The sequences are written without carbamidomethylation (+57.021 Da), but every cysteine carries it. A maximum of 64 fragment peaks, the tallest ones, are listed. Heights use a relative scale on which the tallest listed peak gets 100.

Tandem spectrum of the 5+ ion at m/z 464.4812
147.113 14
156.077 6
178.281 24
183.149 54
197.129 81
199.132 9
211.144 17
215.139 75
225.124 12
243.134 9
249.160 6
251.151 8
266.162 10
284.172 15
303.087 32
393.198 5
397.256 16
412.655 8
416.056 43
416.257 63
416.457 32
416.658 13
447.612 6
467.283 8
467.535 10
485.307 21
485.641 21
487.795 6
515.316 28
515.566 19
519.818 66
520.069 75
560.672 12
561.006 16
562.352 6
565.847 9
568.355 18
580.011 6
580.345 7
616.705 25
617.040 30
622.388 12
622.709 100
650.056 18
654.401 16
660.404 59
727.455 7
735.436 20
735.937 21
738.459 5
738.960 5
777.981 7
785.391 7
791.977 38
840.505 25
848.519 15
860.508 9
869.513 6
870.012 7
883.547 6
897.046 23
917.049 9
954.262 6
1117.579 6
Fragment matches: y1 +K 147.113, y2 +H 284.172, y3 +L 397.256, y3^2+ 199.132, y12^2+ 738.459, y14^3+ +AR 568.355, y15^3+ +Y 622.709, y16^3+ +L 660.404, y17^5+ +P 416.056, b2 +EL 243.134, b12^2+ 735.436, b13^2+ +L 791.977, b14^2+ +L 848.519, b15^2+ +P 897.046, y2-H2O 266.162, y7-H2O^2+ 416.257, b2-H2O 225.124, a2 215.139, b12^2+ 13C 735.937, y12^2+ 13C 738.960
Peptide call: ELPLYARPIFLRLLPELHK, 99%
Modifications: none
Elemental formula: C112H180N28O25
Mass error: +0.9 ppm
Share of listed intensity explained: 42%
Bond coverage: 12 of 18
Protein: Long-chain fatty acid transport protein 4 (SLC27A4, Q6P1M0)
Location: 572-590
Organism: Homo sapiens
Stretches of unproven order: E1-L2, A6-R7, P8-R12

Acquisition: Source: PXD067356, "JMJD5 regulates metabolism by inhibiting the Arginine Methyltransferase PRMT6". Organisms in this study: Homo sapiens and Mus musculus. Recorded for this sample: genotype: JMJD5 catalytically dead mutant. Proteolysis was carried out with trypsin. Measured on Orbitrap Fusion Lumos (HCD).